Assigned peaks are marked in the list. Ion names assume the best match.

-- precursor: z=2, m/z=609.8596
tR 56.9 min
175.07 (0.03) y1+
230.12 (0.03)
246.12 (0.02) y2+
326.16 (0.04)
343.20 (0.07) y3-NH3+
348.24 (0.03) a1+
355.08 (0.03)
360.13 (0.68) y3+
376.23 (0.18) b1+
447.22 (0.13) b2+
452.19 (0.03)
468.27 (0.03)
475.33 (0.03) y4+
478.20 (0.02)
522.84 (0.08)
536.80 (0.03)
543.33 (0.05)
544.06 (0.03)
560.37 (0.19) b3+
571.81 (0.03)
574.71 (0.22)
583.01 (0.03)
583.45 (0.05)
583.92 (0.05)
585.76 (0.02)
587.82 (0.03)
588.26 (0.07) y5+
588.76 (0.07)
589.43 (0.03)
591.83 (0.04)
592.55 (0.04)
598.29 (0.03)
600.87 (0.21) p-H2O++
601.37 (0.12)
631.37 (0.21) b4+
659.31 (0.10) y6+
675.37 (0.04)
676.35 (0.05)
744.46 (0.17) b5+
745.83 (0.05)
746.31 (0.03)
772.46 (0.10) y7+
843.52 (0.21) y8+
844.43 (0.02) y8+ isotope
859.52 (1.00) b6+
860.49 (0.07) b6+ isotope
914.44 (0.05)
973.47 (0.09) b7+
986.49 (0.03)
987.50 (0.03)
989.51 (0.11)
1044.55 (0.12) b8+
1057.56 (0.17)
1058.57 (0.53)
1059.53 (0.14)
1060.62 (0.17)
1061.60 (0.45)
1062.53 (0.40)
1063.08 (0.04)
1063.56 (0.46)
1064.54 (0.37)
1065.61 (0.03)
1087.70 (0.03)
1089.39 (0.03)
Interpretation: [TMTpro]-AALALDNAR
Est. probability: 0.99
Monoisotopic mass: 1217.7053 Da
Backbone bonds with an ion: 8 of 8
Observed mass: 1217.705 Da
Order not fixed by the main ion series: none

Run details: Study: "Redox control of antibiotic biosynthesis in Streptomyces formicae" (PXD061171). The sample was prepared from Streptomyces formicae. Sample conditions: material: whole-cell biomass; medium: SFM agar; time: 5 days growth. Protease: trypsin. The instrument in this experiment was Orbitrap Eclipse; ions were fragmented by CID. Expect fragment mass errors of up to 0.5 m/z.